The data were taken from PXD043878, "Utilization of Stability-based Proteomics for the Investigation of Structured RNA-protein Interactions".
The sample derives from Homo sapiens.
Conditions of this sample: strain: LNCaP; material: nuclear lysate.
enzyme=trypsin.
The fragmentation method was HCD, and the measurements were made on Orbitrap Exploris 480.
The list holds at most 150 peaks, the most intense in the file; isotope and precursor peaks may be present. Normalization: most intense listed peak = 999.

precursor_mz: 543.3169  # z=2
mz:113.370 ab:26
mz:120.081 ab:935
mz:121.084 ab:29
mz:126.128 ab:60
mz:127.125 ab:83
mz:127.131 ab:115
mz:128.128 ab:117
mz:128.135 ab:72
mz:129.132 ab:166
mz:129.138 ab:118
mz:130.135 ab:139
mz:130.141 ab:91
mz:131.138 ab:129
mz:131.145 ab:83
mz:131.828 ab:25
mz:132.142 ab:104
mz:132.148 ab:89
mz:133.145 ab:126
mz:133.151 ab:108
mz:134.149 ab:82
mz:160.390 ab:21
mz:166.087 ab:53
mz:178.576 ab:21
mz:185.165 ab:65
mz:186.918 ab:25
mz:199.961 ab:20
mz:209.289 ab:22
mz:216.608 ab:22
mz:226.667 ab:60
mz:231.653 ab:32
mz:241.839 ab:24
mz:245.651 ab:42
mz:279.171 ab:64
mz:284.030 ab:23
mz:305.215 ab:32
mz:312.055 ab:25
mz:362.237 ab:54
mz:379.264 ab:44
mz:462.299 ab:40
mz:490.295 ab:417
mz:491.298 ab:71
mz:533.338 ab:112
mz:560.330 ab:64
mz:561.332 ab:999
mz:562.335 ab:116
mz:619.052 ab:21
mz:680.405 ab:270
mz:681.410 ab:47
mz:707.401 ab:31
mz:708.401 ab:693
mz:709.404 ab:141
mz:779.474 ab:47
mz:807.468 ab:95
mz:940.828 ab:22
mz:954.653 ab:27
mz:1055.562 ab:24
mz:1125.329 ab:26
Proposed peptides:
#1 [TMTpro]-GQAFVIF [confident, 98%]
Formula: C47[13C]7H81N9[15N]2O12
Precursor mass error: -4.5 ppm
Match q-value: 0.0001
Observed mass: 1084.619 Da
Specificity: one end was not made by the enzyme
Residues the ladder does not order: none
Fragment assignments:
  120.081 F immonium
  121.084 F immonium M+1
  126.128 reporter
  127.125 reporter
  127.131 reporter
  128.128 reporter
  128.135 reporter
  129.132 reporter
  129.138 reporter
  130.135 reporter
  130.141 reporter
  131.138 reporter
  131.145 reporter
  132.142 reporter
  132.148 reporter
  133.145 reporter
  133.151 reporter
  134.149 reporter
  166.087 y1
  279.171 y2
  305.215 tag ion
  362.237 b1
  462.299 a2
  490.295 b2
  491.298 b2 M+1
  533.338 a3
  561.332 b3
  562.335 b3 M+1
  680.405 a4
  681.410 a4 M+1
  708.401 b4
  709.404 b4 M+1
  779.474 a5
  807.468 b5